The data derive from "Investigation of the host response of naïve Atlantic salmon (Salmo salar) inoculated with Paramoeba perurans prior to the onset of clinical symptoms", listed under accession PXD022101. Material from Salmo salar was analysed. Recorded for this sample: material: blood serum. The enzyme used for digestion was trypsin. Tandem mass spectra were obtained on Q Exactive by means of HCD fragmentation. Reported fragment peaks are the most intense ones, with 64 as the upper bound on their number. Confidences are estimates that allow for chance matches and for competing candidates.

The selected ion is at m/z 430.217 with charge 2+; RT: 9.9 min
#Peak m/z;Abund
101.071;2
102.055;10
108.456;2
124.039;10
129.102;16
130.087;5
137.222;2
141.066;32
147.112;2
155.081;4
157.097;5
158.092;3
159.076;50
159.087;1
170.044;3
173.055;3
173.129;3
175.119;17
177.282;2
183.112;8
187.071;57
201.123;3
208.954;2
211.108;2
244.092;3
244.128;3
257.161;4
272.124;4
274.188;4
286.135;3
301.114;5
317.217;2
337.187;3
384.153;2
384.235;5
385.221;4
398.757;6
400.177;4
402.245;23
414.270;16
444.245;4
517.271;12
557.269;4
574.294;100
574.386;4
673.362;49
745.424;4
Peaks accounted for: 175.119 y1 +R, 274.188 y2 +V, 402.245 y3 +Q, 517.271 y4 +D, 574.294 y5 +G, 673.362 y6 +V, 337.187 y6 2+, 187.071 b2 +GE, 286.135 b3 +V, 158.092 y1-NH3, 257.161 y2-NH3, 384.235 y3-H2O, 385.221 y3-NH3, 557.269 y5-NH3, 159.076 a2, 129.102 int. VG-CO, 157.097 int. VG, 173.055 int. GD, 244.092 int. DQ, 272.124 int. VGD, 301.114 int. GDQ, 101.071 imm(Q), 102.055 imm(E)
Best hit: GEVGDQVR
Probability correct: 0.99
Modified residues: none | Elemental formula: C34H58N12O14 | Calculated monoisotopic mass: 858.4195 Da | Explained intensity: 75% | Cleavages seen: 6 of 7 | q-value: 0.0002 | Source protein: NAD(P)(+)--arginine ADP-ribosyltransferase (LOC106602776, A0A1S3RFN6) | Residues: 174-181 | Taxon: Salmo salar | Order not fixed by the main ion series: G1-E2